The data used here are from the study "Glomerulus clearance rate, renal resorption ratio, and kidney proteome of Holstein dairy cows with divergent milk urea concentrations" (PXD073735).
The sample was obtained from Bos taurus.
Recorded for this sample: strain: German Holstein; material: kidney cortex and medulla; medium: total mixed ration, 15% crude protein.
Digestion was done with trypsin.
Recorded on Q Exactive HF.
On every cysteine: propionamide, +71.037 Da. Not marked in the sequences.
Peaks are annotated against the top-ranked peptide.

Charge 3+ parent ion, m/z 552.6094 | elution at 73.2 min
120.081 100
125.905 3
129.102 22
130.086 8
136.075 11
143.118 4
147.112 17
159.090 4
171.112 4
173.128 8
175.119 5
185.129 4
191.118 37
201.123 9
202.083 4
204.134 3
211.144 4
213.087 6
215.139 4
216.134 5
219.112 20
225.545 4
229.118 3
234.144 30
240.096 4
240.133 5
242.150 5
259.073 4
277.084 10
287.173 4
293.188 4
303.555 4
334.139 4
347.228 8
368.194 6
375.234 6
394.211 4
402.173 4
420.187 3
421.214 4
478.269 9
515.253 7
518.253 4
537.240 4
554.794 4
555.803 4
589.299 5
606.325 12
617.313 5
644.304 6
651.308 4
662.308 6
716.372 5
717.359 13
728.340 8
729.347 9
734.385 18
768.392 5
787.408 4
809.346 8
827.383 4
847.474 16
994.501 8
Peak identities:
- 120.081: imm F
- 129.102: y1-18
- 130.086: y1-17
- 147.112: y1
- 173.128: int SL-28
- 191.118: a2
- 201.123: int SL
- 202.083: int GGS
- 216.134: y2-18
- 219.112: b2
- 234.144: y2
- 242.150: int LQ
- 259.073: int EM[+15.9949]-18
- 277.084: int EM[+15.9949]
- 347.228: y3
- 402.173: b5-18
- 420.187: b5
- 478.269: y4
- 515.253: b6-18
- 589.299: y5-17
- 606.325: y5
- 644.304: b7-18
- 662.308: b7
- 716.372: y6-18
- 717.359: y6-17
- 734.385: y6
- 809.346: b8
- 847.474: y7
- 994.501: y8
ID: FAGGSLEM[+15.9949]LQQMISK [confident]
Modifications: oxidation on M8; Theoretical neutral mass: 1654.8059 Da; Backbone bonds with an ion: 10 of 14; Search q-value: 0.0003; Protein match: enoyl-CoA hydratase (HADHA, A0A3Q1NDR1); Residues: 618-632; Precursor neutral mass: 1654.806 Da; Stretches of unproven order: F1-A2, G3-S5, L6-E7